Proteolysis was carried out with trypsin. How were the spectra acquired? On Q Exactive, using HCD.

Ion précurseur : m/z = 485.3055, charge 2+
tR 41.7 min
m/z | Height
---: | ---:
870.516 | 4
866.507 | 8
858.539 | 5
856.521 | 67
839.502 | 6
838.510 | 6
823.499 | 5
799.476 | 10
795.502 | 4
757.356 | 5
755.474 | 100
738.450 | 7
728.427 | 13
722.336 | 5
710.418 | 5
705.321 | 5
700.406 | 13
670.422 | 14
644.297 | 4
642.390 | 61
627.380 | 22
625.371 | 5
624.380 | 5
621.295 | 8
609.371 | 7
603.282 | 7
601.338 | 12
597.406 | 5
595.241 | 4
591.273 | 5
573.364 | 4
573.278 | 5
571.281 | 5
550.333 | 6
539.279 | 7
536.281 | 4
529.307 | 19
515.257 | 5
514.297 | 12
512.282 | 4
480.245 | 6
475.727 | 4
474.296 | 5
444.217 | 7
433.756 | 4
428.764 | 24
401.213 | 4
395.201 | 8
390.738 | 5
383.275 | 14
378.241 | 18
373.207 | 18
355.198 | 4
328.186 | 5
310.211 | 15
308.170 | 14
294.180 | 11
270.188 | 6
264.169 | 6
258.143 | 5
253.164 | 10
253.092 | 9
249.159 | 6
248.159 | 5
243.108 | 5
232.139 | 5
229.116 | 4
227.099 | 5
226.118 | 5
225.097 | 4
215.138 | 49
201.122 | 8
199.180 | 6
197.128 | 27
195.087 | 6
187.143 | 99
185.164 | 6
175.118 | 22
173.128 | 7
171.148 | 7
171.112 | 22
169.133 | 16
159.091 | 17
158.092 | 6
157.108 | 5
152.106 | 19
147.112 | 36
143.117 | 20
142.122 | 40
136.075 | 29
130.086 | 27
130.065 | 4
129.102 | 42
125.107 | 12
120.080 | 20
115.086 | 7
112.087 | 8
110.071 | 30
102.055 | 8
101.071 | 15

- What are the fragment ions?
  - 102.055: immonium E
- 112.087: immonium R-NH3
- 129.102: y1-H2O
- 130.086: y1-NH3
- 147.112: y1
- 187.143: a2
- 197.128: b2-H2O
- 215.138: b2
- 258.143: y2-H2O
- 310.211: b3-H2O
- 355.198: y3-H2O
- 373.207: y3
- 378.241: y6++
- 383.275: internal LLR
- 428.764: y7++
- 512.282: y4-NH3
- 529.307: y4
- 597.406: b5
- 624.380: y5-H2O
- 642.390: y5
- 738.450: y6-NH3
- 755.474: y6
- 795.502: a7
- 823.499: b7
- 838.510: y7-H2O
- 839.502: y7-NH3
- 856.521: y7

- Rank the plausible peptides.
  LTLLRPEK (confidence 99%)
Likely co-fragmented peptide: SRAEAESWYQTK/3 at m/z 485.90, with y2 248.159, b4 444.217, b5 515.257, y4 539.279, b6 644.297